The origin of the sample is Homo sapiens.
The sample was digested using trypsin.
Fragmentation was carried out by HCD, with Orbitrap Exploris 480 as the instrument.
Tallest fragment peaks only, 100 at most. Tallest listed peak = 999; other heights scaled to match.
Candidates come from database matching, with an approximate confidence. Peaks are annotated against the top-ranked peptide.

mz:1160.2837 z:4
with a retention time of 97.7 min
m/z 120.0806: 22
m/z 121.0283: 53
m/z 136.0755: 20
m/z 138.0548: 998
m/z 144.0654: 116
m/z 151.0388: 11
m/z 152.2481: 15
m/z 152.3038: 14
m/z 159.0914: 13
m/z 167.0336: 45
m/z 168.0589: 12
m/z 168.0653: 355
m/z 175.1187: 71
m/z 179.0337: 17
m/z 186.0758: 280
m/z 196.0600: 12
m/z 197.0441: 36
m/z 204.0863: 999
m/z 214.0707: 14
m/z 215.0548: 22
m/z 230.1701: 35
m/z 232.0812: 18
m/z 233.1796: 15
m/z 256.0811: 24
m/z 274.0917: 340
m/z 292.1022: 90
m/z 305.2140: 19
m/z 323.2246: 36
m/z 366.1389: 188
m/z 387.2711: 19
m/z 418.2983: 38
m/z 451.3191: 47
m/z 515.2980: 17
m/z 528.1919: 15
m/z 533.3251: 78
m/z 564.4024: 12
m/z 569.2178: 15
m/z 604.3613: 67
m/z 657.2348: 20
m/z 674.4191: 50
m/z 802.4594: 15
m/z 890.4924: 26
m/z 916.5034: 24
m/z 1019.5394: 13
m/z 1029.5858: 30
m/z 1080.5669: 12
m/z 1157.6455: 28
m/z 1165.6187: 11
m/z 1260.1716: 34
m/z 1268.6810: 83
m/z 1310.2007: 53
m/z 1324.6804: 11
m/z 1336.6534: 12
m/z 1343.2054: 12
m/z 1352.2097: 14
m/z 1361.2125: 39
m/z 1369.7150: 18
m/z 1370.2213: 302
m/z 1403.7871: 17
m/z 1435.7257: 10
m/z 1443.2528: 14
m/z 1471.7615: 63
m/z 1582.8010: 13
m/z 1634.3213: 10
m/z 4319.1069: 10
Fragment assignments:
- 175.1187: y1
- 387.2711: y3
- 674.4191: y6
- 890.4924: y8
- 1019.5394: y9
- 418.2983: b1
- 533.3251: b2
- 604.3613: b3
- 802.4594: b5
- 916.5034: b6
- 1029.5858: b7
- 1157.6455: b8
- 1403.7871: b10
- 138.0548: oxonium HexNAc fragment
- 144.0654: oxonium HexNAc fragment
- 168.0653: oxonium HexNAc-2H2O
- 186.0758: oxonium HexNAc-H2O
- 204.0863: oxonium HexNAc
- 274.0917: oxonium NeuAc-H2O
- 292.1022: oxonium NeuAc
- 366.1389: oxonium HexHexNAc
- 528.1919: oxonium Hex2HexNAc
- 657.2348: oxonium HexHexNAcNeuAc
- 1268.6810: Y0++
- 1370.2213: Y1++
- 1443.2528: Y1+Fuc++
- 1471.7615: Y2++
- 120.0806: imm(F)
- 305.2140: intact tag
Matches:
* [TMTpro]-LDAPTNLQFVN[Glycan:HexNAc5Hex4Fuc1NeuAc1]ETDSTVLVR picked at isotope +1, fairly high
Modified residues: a TMTpro tag on the N-terminus and an N-glycan of composition HexNAc5Hex4Fuc1NeuAc1 on N11 | Monoisotopic mass: 4636.1120 Da | Intensity explained: 85% | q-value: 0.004 | Protein's organism: Homo sapiens | Observed mass: 4637.106 Da (M+1 peak)